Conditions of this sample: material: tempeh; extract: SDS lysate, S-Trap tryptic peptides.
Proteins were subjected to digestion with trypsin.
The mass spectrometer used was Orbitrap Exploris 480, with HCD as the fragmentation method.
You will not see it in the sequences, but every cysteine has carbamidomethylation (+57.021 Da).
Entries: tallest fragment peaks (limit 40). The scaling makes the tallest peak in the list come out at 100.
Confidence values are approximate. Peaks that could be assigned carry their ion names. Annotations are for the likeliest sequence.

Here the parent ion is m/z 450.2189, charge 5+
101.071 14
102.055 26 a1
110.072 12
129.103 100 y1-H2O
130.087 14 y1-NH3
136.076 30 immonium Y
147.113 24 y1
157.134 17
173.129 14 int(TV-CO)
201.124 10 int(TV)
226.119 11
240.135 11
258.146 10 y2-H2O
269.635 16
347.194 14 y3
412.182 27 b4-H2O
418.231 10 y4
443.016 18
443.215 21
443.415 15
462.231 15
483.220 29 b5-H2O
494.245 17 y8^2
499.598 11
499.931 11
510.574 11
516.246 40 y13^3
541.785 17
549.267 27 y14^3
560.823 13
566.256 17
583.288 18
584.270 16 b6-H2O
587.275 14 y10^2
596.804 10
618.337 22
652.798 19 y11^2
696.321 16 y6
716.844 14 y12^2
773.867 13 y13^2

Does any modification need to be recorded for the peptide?
None to report.

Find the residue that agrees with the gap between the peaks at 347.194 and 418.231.
Measured gap 71.037 versus residue mass 71.037: a match to alanine (A).

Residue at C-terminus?
Lysine, K.

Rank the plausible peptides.
EGKDATVNKMGEYKDYAAEK
Match confidence: high
Alternatives: n/a

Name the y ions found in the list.
y1, y3, y4, y6, y8, y10, y11, y12, y13 and y14.

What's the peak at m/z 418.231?
At m/z 418.231: y4, corresponding to the last 4 residues (AAEK), charge 1+.